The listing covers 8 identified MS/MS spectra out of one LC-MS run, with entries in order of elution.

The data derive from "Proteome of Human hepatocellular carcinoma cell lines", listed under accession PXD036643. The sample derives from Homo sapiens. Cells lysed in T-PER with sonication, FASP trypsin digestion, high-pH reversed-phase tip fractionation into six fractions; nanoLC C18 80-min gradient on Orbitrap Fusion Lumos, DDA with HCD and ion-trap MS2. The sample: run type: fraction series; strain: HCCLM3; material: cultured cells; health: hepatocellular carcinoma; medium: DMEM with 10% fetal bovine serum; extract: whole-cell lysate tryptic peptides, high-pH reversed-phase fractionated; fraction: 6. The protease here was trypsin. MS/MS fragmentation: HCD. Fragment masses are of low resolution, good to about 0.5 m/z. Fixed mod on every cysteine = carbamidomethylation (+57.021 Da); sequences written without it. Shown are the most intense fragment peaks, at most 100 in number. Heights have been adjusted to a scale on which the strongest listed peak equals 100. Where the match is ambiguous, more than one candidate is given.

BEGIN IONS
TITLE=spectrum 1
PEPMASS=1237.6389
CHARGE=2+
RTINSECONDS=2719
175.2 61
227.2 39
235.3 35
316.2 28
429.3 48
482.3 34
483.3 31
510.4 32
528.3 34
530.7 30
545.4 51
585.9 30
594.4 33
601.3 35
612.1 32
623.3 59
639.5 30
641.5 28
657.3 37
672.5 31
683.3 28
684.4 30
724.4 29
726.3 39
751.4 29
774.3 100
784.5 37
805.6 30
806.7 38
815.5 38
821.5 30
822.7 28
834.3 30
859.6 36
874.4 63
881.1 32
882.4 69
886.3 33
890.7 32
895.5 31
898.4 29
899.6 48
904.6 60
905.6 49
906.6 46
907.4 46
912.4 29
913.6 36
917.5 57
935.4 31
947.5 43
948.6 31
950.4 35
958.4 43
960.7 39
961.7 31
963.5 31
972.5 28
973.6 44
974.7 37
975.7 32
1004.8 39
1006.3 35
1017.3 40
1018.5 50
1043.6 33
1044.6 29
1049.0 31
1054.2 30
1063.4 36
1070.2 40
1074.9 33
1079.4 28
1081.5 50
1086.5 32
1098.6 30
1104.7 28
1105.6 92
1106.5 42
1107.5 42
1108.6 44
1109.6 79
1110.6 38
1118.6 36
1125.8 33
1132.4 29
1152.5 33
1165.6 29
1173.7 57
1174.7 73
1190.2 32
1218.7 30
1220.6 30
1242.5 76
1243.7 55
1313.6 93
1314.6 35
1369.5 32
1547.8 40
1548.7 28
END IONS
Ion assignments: y1 at 175.2, b2 at 227.2, b4 at 429.3, b5 at 528.3, y4 at 545.4, y15 2+ at 859.6, y7 at 947.5, y7 isotope at 948.6, y8 at 1018.5, y9 at 1105.6, y9 isotope at 1106.5, y10 at 1242.5, y11 at 1313.6, y11 isotope at 1314.6, y13 at 1547.8, y13 isotope at 1548.7
ID: ILSDVTQGLPHAHSACLEELKR
Estimated confidence: 99%
Calculated monoisotopic mass: 2473.2747 Da
Mass error: -4.6 ppm

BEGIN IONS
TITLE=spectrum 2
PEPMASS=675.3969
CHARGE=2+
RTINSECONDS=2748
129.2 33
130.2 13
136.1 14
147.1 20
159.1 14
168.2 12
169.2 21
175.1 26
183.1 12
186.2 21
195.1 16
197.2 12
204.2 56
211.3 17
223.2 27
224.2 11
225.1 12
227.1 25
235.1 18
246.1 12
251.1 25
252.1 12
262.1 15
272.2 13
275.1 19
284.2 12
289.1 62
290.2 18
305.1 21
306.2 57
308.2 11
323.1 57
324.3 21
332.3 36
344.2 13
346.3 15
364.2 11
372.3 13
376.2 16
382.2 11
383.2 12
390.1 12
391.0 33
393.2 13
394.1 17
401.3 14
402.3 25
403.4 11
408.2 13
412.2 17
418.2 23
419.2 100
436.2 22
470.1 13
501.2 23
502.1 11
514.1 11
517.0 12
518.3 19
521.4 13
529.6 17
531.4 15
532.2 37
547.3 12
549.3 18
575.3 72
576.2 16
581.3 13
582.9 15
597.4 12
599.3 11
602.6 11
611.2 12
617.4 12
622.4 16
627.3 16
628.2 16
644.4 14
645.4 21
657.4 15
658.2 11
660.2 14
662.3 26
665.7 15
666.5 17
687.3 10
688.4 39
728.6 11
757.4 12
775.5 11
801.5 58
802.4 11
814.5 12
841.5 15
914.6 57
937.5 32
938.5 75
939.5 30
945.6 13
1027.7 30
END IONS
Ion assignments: y1-H2O at 129.2, y1 at 147.1, b3-H2O at 323.1, b4 at 412.2, a5 at 521.4, b5-H2O at 531.4, b5-NH3 at 532.2, b5 at 549.3, y5 at 575.3, y5 isotope at 576.2, b6-H2O at 644.4, b6-NH3 at 645.4, b6 at 662.3, precursor-H2O 2+ at 666.5, y6 at 688.4, b7 at 775.5, y7 at 801.5, y7 isotope at 802.4, y8 at 938.5, y8 isotope at 939.5
ID: ALRAHLLETTPK
Estimated confidence: 98%
Calculated monoisotopic mass: 1348.7827 Da
Mass error: -2.5 ppm

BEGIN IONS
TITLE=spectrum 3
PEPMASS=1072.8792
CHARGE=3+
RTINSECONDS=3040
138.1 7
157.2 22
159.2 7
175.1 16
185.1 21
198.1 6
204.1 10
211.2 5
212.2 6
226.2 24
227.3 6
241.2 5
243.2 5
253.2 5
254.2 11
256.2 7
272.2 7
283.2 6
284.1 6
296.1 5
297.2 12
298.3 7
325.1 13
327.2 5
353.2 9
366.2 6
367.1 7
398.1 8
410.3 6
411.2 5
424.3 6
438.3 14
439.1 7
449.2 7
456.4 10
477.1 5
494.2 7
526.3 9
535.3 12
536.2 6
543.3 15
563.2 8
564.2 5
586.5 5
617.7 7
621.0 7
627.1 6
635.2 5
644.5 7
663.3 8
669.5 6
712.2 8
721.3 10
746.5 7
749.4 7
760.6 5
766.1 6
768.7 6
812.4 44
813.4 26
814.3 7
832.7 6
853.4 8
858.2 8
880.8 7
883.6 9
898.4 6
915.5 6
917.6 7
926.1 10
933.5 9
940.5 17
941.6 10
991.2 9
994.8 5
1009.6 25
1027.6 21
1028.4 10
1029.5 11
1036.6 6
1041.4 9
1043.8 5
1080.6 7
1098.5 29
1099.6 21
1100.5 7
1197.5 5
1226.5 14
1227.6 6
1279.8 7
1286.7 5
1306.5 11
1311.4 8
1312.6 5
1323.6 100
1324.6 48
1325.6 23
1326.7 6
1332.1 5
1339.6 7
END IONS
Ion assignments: imm W at 159.2, y1 at 175.1, b2 at 185.1, a4 at 327.2, b5-H2O at 438.3, b5 at 456.4, y5-NH3 at 526.3, y5 at 543.3, y6 at 644.5, y8 at 812.4, y8 isotope at 813.4, y9 at 883.6, y10 at 940.5, y10 isotope at 941.6, y11-H2O at 1009.6, y11 at 1027.6, y11 isotope at 1028.4, y21 2+ at 1036.6, y12-H2O at 1080.6, y12 at 1098.5, y12 isotope at 1099.6, y13 at 1226.5, y13 isotope at 1227.6, y14 at 1323.6, y14 isotope at 1324.6
ID: ALLGTVNGGPQHWHDGPGVPQASGAPATPSALR
Estimated confidence: 99%
Calculated monoisotopic mass: 3215.6224 Da
Mass error: -2.1 ppm

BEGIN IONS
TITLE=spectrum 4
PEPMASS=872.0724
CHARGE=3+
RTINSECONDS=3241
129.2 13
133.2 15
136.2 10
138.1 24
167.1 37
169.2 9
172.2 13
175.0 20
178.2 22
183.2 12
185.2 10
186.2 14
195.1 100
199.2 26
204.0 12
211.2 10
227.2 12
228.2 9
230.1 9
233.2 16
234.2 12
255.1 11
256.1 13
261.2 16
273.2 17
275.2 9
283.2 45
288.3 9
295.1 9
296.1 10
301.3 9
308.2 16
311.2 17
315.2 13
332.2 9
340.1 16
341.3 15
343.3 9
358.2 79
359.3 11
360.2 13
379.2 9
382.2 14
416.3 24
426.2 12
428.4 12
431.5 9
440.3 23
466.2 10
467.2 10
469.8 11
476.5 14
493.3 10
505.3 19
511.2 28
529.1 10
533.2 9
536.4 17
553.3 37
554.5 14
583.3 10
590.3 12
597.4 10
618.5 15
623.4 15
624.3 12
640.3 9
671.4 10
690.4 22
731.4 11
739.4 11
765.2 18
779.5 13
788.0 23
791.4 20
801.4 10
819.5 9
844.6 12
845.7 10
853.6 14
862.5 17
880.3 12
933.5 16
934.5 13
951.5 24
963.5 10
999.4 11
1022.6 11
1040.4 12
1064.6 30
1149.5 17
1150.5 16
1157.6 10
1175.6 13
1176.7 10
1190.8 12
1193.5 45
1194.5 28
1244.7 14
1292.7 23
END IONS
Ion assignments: imm Y at 136.2, a2 at 167.1, b2 at 195.1, y2 at 288.3, b3-H2O at 340.1, b3 at 358.2, y3 at 359.3, y4 at 416.3, b4 at 505.3, y5 at 553.3, y5 isotope at 554.5, y6 at 690.4, y13 2+ at 739.4, y14 2+ at 788.0, y7 at 791.4, y8 at 951.5, y17 2+ at 999.4, b8 at 1040.4, y9 at 1064.6, y10-H2O at 1175.6, y10-H2O isotope at 1176.7, y10 at 1193.5, y11 at 1292.7
ID: GHYFLFDCPGQVELCTHHGALR
Estimated confidence: 99%
Calculated monoisotopic mass: 2613.2005 Da
Mass error: -2.0 ppm

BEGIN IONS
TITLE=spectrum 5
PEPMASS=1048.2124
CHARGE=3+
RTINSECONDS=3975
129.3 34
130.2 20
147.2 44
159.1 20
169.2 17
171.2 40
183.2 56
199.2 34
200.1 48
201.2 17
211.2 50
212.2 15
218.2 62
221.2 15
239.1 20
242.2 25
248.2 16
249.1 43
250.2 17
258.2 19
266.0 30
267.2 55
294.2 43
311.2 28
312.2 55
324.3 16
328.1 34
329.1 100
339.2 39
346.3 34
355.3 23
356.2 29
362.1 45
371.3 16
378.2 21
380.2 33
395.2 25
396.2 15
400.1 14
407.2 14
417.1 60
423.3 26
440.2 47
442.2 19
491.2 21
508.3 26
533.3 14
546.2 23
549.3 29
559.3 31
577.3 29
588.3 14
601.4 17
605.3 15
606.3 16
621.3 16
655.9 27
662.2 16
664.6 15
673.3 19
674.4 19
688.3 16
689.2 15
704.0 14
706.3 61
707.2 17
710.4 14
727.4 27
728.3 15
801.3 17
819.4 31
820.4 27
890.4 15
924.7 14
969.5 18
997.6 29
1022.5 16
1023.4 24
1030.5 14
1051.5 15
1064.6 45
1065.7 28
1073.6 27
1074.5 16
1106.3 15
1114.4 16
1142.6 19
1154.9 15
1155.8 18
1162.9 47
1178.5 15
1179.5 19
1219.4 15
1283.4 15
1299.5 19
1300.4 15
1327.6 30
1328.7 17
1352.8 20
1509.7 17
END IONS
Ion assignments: y1 at 147.2, imm W at 159.1, a2 at 171.2, b2 at 199.2, y2-H2O at 200.1, y2 at 218.2, b3-H2O at 294.2, b3 at 312.2, y3-H2O at 328.1, y3 at 346.3, y4 at 417.1, b4-NH3 at 423.3, b4 at 440.2, y5 at 546.2, b5-H2O at 559.3, b5 at 577.3, b6-H2O at 688.3, b6 at 706.3, b6 isotope at 707.2, b7 at 819.4, b9-H2O at 969.5, y9 at 997.6, b18 2+ at 1023.4, b19-H2O 2+ at 1064.6, b19 2+ at 1073.6, y20 2+ at 1114.4, y11 at 1155.8, y21 2+ at 1162.9, b21 2+ at 1178.5, y22 2+ at 1219.4, b23 2+ at 1299.5
ID: TPLQHELPAWSERPPTFGTPLLQEAQAK
Estimated confidence: 99%
Calculated monoisotopic mass: 3141.6247 Da
Mass error: -3.0 ppm

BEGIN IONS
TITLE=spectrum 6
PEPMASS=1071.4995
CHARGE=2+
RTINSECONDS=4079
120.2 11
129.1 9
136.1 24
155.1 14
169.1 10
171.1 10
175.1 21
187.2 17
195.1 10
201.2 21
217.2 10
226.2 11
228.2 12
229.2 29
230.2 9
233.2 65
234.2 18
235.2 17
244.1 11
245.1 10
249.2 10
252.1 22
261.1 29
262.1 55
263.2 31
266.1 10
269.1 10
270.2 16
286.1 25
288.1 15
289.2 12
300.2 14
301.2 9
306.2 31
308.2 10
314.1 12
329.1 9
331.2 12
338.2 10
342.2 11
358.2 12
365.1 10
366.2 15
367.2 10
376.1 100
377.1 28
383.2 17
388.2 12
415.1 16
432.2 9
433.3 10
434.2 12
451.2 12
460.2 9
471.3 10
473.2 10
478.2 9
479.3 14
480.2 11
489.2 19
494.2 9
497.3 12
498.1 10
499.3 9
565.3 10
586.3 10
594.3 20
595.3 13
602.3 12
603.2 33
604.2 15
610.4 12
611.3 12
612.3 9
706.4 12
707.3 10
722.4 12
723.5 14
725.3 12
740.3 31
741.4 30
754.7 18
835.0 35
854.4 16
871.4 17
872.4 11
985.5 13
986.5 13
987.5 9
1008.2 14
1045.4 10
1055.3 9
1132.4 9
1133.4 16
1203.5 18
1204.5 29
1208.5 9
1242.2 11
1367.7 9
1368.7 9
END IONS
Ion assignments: imm Y at 136.1, a2 at 233.2, b2 at 261.1, y2 at 262.1, y3-NH3 or b3-H2O at 358.2, b3 at 376.1, b3 isotope at 377.1, b4-H2O or y4-H2O at 471.3, y4 or b4 at 489.2, y10 2+ at 602.3, y5 at 603.2, y5 isotope at 604.2, y6 at 740.3, y7 at 871.4, y7 isotope at 872.4, y8 at 985.5, y9 at 1132.4, y10 at 1203.5
ID: LFDLGETYAFNMHNNLDK
Estimated confidence: 99%
Calculated monoisotopic mass: 2140.9888 Da
Mass error: -2.0 ppm

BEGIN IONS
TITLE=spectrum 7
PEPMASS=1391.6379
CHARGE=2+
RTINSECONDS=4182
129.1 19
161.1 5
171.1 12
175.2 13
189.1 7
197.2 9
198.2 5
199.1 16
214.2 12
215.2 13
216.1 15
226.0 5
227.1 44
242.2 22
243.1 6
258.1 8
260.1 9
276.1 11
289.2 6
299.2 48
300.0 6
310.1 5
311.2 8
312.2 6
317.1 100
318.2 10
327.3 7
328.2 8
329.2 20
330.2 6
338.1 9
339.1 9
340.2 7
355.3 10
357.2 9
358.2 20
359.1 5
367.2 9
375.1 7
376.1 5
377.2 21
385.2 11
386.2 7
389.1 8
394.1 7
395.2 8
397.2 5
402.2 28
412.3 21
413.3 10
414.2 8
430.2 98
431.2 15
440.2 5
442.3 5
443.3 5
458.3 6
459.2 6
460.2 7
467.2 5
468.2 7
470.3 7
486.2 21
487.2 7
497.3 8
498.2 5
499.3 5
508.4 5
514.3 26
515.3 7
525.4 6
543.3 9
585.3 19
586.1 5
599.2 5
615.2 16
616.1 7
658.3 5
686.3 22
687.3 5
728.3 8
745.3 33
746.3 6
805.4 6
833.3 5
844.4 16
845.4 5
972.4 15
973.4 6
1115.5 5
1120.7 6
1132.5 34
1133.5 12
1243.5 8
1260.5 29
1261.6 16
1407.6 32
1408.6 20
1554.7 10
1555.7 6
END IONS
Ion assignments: a2 at 161.1, b2-H2O at 171.1, y1 at 175.2, b2 at 189.1, y2-H2O at 258.1, y2 at 276.1, a3 at 289.2, b3-H2O at 299.2, b3 at 317.1, y3 at 377.2, a4 at 402.2, b4-H2O at 412.3, b4 at 430.2, b4 isotope at 431.2, y4-NH3 at 497.3, y4 at 514.3, b5-H2O at 525.4, b5 at 543.3, y5 at 585.3, y5 isotope at 586.1, y6-NH3 at 728.3, y6 at 745.3, y6 isotope at 746.3, y7 at 844.4, y7 isotope at 845.4, y8 at 972.4, y8 isotope at 973.4, y9-NH3 at 1115.5, y18 2+ at 1120.7, y9 at 1132.5, y9 isotope at 1133.5, y10-NH3 at 1243.5, y10 at 1260.5, y10 isotope at 1261.6, y11 at 1407.6, y11 isotope at 1408.6, y12 at 1554.7, y12 isotope at 1555.7
ID: TSQLIPEMQEAFFQCQVCAHTTR
Estimated confidence: 99%
Calculated monoisotopic mass: 2781.2673 Da
Mass error: -2.2 ppm

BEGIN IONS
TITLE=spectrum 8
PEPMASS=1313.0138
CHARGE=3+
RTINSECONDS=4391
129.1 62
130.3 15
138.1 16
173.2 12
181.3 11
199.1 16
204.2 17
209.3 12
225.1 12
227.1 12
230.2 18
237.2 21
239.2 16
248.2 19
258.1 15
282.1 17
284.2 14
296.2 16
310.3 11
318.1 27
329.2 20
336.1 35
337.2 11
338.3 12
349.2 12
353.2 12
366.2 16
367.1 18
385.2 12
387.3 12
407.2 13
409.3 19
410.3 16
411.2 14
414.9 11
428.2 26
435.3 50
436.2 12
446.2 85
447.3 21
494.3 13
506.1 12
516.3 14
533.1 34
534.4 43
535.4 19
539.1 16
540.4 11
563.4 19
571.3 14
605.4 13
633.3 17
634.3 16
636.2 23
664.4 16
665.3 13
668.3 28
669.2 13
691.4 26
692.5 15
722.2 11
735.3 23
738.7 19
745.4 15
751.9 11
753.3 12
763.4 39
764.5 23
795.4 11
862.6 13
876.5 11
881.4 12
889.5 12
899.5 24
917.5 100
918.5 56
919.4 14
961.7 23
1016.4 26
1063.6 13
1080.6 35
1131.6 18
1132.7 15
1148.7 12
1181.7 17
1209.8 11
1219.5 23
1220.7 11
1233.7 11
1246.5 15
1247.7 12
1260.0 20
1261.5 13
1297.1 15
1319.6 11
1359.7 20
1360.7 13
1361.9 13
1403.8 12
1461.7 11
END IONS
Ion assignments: y1-H2O at 129.1, y2 at 248.2, b3 at 329.2, y3 at 349.2, b4-NH3 at 409.3, y4-H2O at 428.2, y4 at 446.2, y4 isotope at 447.3, y5-NH3 at 516.3, y5 at 533.1, y6 at 634.3, b6 at 664.4, y7 at 691.4, y7 isotope at 692.5, b7-H2O at 745.4, b7 at 763.4, b7 isotope at 764.5, b15 2+ at 795.4, b8 at 862.6, y9 at 917.5, y9 isotope at 918.5, y20-H2O 2+ at 1080.6, y11 at 1131.6, y11 isotope at 1132.7, y12 at 1246.5, y12 isotope at 1247.7, y24 2+ at 1260.0, y13 at 1359.7, y13 isotope at 1360.7, b26 2+ at 1403.8
ID: SIKPTHVVVTLEDGIIGCIHASHILDDVPEGTSPTTK
Estimated confidence: 98%
Calculated monoisotopic mass: 3936.0303 Da
Mass error: -2.7 ppm